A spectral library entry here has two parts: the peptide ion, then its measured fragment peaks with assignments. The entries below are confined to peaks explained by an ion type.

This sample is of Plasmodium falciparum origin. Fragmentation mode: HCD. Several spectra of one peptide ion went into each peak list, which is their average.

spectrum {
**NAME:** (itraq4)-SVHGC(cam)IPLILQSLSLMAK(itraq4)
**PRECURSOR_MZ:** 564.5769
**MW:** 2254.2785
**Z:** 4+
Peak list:
110.071; 27 (immonium H)
145.108; 59 (cleaved tag)
173.129; 199 (int. SL-CO)
183.113; 42 (int. SL-H2O)
183.150; 151 (int. IP-CO)
198.088; 162 (int. QS-H2O)
199.181; 45 (int. LI-CO)
201.124; 139 (int. SL)
211.145; 207 (int. IP)
216.098; 54 (int. QS)
227.176; 45 (int. LI)
234.639; 25 (b3(2+))
242.150; 120 (int. LQ)
247.151; 22 (y3(2+))
263.150; 24 (b4(2+))
270.146; 102 (int. SLS-H2O)
288.156; 36 (int. SLS)
291.216; 572 (y1)
311.172; 153 (int. LQS-H2O)
324.229; 144 (int. IPL)
329.183; 30 (int. LQS)
331.212; 24 (b2)
343.165; 242 (b5(2+))
362.253; 831 (y2)
399.707; 644 (b6(2+))
437.313; 38 (int. IPLI)
440.275; 24 (a3)
448.234; 394 (b7(2+))
468.270; 71 (b3)
493.294; 765 (y3)
504.775; 999 (b8(2+))
525.291; 39 (b4)
560.316; 31 (precursor-NH3(4+))
561.318; 551 (b9(2+))
606.379; 247 (y4)
617.860; 118 (b10(2+))
657.328; 30 (a5)
681.890; 44 (b11(2+))
685.322; 169 (b5)
693.411; 497 (y5)
716.401; 57 (b12-H2O(2+))
725.406; 30 (b12(2+))
725.905; 31 (b12(2+) iso1)
770.412; 62 (a6)
798.407; 526 (b6)
806.496; 56 (y6)
893.528; 92 (y7)
980.550; 30 (a8)
1008.544; 237 (b8)
1121.629; 140 (b9)
1234.713; 50 (b10)
}
Confidence: very strong, 99%

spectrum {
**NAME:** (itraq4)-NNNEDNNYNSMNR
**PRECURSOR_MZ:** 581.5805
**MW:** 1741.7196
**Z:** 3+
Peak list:
102.055; 232 (immonium E)
104.053; 70 (immonium M)
136.076; 999 (immonium Y)
145.109; 219 (cleaved tag)
158.093; 88 (y1-NH3)
175.120; 379 (y1)
184.073; 138 (int. NS-H2O)
202.083; 103 (int. NS)
216.099; 51 (int. NE-CO)
226.084; 76 (int. NE-H2O)
229.094; 179 (int. NN)
230.079; 151 (int. DN)
244.094; 80 (int. NE)
250.120; 49 (int. NY-CO)
259.154; 218 (b1)
272.137; 181 (y2-NH3)
278.114; 50 (int. NY)
289.164; 241 (y2)
373.198; 184 (b2)
420.205; 186 (y3)
459.245; 67 (a3)
470.215; 127 (b3-NH3)
487.241; 505 (b3)
490.208; 53 (y4-NH3)
507.237; 574 (y4)
588.288; 75 (a4)
603.271; 59 (y5-H2O)
604.255; 228 (y5-NH3)
616.282; 194 (b4)
621.281; 847 (y5)
714.289; 71 (b5-NH3)
767.317; 85 (y6-NH3)
784.345; 258 (y6)
828.330; 61 (b6-NH3)
845.356; 240 (b6)
846.345; 98 (b6 iso1)
881.362; 56 (y7-NH3)
898.388; 66 (y7)
942.374; 132 (b7-NH3)
959.400; 256 (b7)
}
Confidence: very strong, 99%

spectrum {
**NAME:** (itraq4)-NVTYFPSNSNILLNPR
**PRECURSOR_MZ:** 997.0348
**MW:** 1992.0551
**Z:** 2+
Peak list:
136.076; 142 (immonium Y)
145.109; 320 (cleaved tag)
158.092; 33 (y1-NH3)
167.081; 24 (int. PS-H2O)
175.119; 116 (y1)
185.092; 15 (int. PS)
200.139; 34 (int. NI-CO)
201.123; 35 (int. VT)
202.083; 27 (int. SN)
212.103; 50 (int. NP)
227.176; 20 (int. IL)
228.134; 29 (int. NI)
231.157; 92 (a1)
255.146; 84 (y2-NH3)
259.153; 635 (b1)
272.172; 183 (y2)
281.125; 13 (int. PSN-H2O)
299.135; 26 (int. PSN)
330.227; 183 (a2)
358.222; 405 (b2)
369.189; 127 (y3-NH3)
386.167; 29 (int. PSNS)
386.216; 98 (y3)
431.274; 67 (a3)
441.259; 999 (b3-H2O)
459.270; 429 (b3)
499.300; 88 (y4)
500.211; 72 (int. PSNSN)
594.338; 276 (a4)
604.323; 553 (b4-H2O)
612.383; 123 (y5)
613.295; 105 (int. PSNSNI)
622.333; 456 (b4)
725.468; 45 (y6)
741.407; 143 (a5)
751.395; 23 (b5-H2O)
769.401; 239 (b5)
839.510; 36 (y7)
926.544; 71 (y8)
1023.560; 21 (y9-NH3)
1040.587; 43 (y9)
1127.621; 76 (y10)
1206.667; 46 (y11-H2O)
1207.652; 94 (y11-NH3)
1224.672; 970 (y11)
1371.740; 287 (y12)
1534.802; 165 (y13)
1635.859; 86 (y14)
1636.859; 98 (y14 iso1)
}
Confidence: very strong, 99%

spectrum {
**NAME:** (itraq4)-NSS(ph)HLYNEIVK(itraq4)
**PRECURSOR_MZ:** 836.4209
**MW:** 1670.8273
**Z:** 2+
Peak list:
136.075; 83 (immonium Y)
145.107; 289 (cleaved tag)
259.152; 316 (b1)
291.214; 999 (y1)
346.183; 159 (b2)
390.283; 602 (y2)
415.203; 292 (b3-H3PO4)
503.366; 197 (y3)
552.262; 340 (b4-H3PO4)
632.406; 92 (y4)
746.450; 168 (y5)
787.427; 373 (precursor-H3PO4(2+))
909.516; 276 (y6)
910.507; 155 (y6 iso1)
1022.595; 279 (y7)
1159.656; 139 (y8)
}
Confidence: very strong, 98%